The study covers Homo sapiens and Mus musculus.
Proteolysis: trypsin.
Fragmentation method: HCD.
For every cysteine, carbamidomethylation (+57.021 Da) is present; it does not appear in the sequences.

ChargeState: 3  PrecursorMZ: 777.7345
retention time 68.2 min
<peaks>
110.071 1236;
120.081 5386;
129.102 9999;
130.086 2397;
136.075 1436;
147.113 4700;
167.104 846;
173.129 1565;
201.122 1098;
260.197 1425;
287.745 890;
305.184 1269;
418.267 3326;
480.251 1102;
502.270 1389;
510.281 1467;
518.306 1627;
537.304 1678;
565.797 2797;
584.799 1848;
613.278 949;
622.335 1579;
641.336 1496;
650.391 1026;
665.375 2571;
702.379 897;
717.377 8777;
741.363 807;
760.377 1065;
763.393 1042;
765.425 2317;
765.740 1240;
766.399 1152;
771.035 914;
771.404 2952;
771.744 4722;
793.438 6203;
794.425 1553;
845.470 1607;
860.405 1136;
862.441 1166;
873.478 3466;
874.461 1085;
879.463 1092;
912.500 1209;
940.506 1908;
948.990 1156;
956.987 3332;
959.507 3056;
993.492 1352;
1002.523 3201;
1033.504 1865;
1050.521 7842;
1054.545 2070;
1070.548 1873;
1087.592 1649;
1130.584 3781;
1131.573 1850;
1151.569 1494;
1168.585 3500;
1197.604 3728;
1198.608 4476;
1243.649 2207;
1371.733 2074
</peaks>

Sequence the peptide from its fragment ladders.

From precursor m/z 777.7345 and charge 3+, the neutral mass comes to 2330.182 Da.

y series, reading in from the C-terminus, initial value water plus a proton (19.018):
y1 147.113: +128.095 = K
y2 260.197: +113.084 = L/I
y4 537.304: +277.107 = a gap that may be N + Y (this step gives no order)
y5 650.391: +113.087 = L/I
y6 765.425: +115.034 = D
y7 879.463: +114.038 = N
y8 993.492: +114.029 = N
y9 1050.521: +57.029 = G
End of the y ladder to MH+: 1280.67 = unidentified residues

The b-ion series, read from the N-terminus, with a start of 1.007 (one proton):
b? 518.306: +517.299 = unidentified residues
b? 665.375: +147.069 = F
b? 793.438: +128.063 = Q
b? 940.506: +147.068 = F
b? 1054.545: +114.039 = N
b? 1168.585: +114.040 = N

b 1168.585 plus y 1050.521 differs from the neutral mass plus two protons by 113.09 = L/I

Reading, N- to C-terminus: (517.299 Da)FQFNNLGNNDL(277.107 Da)LK (unresolved stretches are given as masses). Any L could be I.

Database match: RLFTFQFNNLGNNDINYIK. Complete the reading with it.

RLFT accounts for the 517.299 gap (calc. 517.301).
NY accounts for the 277.107 gap (calc. 277.106).
The peptide's calculated mass is 2330.181 Da.

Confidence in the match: very high, 99%
Matched peaks: y1 at 147.113 | y2 at 260.197 | y4 at 537.304 | y5 at 650.391 | y6 at 765.425 | y7 at 879.463 | y8 at 993.492 | y9 at 1050.521 | b4 at 518.306 | b5 at 665.375 | b6 at 793.438 | b7 at 940.506 | b8 at 1054.545 | b9 at 1168.585 | b9++ at 584.799 | b10++ at 641.336 | y1-H2O at 129.102 | y1-NH3 at 130.086 | y7-NH3 at 862.441 | y9-NH3 at 1033.504 | b9-NH3 at 1151.569 | p-H2O+++ at 771.744 | immonium F at 120.081 | immonium Y at 136.075